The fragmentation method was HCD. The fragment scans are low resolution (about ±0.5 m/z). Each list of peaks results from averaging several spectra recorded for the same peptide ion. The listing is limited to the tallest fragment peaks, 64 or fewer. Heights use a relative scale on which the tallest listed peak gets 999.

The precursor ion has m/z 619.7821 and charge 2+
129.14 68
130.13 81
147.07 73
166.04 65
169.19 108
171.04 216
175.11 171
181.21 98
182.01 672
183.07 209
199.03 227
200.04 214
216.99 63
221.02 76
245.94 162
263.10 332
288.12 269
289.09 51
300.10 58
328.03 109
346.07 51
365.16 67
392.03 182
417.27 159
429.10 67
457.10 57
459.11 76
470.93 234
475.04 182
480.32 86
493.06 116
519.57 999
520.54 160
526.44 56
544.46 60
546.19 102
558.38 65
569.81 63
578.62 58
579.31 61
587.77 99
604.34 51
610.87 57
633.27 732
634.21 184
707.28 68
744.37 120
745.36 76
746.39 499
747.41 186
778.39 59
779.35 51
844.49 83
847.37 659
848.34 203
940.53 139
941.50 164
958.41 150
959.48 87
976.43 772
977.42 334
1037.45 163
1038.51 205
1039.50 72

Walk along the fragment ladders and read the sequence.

Precursor m/z 619.7821 at 2+ works out to 1237.550 Da neutral mass.

y series from the C-terminal end, starting value H2O + H+ (19.018):
y1 175.11: +156.09 = R
y2 288.12: +113.01 = L/I
y3 417.27: +129.15 = E
y4 546.19: +128.92 = E
y5 633.27: +87.08 = S
y6 746.39: +113.12 = L/I
y7 847.37: +100.98 = T
y8 976.43: +129.06 = E
Delta (MH+ - last y): 262.13 = possibly D + F, or D + M(+15.99), or M + M, or V + Y (order not shown)

b series from the N-terminal end, starting value H+ (1.007):
b2 263.10: +262.09 = possibly D + F, or D + M(+15.99), or M + M, or V + Y (order not shown)
b3 392.03: +128.93 = E
b4 493.06: +101.03 = T

These singly charged ions give only part of the sequence: (262.09 Da)ETLSEELR. L stands for leucine or isoleucine, which have the same mass.

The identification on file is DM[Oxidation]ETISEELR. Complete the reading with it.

The gap of 262.09 is DM[Oxidation], calculated 262.062.
Whole peptide: calculated 1237.550 Da, measured 1237.550.

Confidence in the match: confident, 99%
Matched peaks: 175.11: y1; 288.12: y2; 417.27: y3; 546.19: y4; 633.27: y5; 746.39: y6; 847.37: y7; 976.43: y8; 263.10: b2; 392.03: b3; 493.06: b4; 958.41: y8-H2O; 475.04: b4-H2O; 610.87: precursor-H2O++; 634.21: y5 13C; 747.41: y6 13C; 848.34: y7 13C; 959.48: y8-H2O 13C; 977.42: y8 13C